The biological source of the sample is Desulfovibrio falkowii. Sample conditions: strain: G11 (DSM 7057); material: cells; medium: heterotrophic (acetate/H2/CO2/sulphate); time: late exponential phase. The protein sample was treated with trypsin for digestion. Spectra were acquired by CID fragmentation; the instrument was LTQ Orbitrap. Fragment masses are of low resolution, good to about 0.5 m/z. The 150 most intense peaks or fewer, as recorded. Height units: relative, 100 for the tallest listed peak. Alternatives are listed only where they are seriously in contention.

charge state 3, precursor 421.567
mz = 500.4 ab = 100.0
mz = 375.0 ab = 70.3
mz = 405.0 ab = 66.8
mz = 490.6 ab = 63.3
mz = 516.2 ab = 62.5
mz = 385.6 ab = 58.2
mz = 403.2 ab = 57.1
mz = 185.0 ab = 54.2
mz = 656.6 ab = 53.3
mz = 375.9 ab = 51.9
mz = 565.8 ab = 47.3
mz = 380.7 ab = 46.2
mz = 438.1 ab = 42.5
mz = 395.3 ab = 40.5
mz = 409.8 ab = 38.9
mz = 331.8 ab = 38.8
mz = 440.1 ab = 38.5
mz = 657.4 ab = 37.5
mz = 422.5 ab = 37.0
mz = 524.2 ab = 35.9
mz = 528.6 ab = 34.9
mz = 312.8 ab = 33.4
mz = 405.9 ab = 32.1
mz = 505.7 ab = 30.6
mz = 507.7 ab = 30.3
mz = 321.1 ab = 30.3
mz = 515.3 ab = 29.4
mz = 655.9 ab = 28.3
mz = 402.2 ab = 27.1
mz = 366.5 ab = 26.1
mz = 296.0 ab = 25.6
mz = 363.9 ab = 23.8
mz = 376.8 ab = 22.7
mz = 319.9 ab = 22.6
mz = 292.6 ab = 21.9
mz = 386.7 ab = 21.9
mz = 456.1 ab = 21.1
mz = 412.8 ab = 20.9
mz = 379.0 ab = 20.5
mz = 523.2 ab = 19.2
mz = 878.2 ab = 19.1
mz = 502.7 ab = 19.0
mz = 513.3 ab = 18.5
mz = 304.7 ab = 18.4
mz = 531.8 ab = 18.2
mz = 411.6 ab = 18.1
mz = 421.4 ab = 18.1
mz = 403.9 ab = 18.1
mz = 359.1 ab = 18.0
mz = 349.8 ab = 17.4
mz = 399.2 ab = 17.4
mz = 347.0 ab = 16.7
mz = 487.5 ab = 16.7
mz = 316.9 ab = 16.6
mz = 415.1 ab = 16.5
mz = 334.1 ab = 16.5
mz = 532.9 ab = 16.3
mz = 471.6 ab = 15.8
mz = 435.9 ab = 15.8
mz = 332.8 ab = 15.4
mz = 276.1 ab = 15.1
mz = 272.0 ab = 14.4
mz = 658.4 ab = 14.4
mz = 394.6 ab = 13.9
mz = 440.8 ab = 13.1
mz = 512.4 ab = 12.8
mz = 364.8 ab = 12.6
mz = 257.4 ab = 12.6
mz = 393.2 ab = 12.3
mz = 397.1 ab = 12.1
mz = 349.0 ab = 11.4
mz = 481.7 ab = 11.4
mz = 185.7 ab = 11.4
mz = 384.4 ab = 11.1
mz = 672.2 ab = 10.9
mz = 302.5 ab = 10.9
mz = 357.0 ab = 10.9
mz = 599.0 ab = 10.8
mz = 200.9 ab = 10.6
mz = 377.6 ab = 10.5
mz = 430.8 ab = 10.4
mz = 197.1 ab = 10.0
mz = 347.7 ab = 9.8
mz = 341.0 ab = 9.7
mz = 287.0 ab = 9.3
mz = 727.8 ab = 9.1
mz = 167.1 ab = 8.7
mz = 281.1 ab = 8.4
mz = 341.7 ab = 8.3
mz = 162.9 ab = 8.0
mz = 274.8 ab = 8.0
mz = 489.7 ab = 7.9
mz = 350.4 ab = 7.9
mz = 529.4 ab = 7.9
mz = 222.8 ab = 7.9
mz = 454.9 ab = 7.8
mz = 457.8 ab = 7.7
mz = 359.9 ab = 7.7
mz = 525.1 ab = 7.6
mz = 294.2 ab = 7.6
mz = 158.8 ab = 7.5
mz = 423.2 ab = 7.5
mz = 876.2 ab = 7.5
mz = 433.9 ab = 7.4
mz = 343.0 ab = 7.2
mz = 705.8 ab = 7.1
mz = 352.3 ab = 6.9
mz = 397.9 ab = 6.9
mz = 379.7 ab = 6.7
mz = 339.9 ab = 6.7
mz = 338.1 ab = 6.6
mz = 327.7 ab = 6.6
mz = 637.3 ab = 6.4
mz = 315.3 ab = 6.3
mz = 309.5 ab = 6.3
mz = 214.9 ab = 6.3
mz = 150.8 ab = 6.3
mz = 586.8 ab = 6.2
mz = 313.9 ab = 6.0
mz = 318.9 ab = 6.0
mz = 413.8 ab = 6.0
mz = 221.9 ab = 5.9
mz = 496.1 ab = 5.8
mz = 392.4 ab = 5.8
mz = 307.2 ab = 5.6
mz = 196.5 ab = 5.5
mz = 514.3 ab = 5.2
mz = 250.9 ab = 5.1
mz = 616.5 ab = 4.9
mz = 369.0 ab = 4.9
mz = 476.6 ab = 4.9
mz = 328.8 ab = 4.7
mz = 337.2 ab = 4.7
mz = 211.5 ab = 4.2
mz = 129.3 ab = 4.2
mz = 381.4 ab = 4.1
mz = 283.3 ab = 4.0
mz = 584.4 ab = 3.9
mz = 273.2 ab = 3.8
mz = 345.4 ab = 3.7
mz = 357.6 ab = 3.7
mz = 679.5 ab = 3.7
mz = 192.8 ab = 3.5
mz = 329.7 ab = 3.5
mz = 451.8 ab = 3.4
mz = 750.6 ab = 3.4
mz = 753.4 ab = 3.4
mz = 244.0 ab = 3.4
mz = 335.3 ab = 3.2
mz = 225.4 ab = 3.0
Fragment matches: 272.0 = y2 +PR; 513.3 = y4 +QL; 584.4 = y5 +A; 304.7 = b5²⁺; 440.1 = b8²⁺ +AAQ; 385.6 = y7²⁺ or y3; 514.3 = y4+i
Sequence: IHELDAAQLPR - fair, 80% / other - speculative, 20%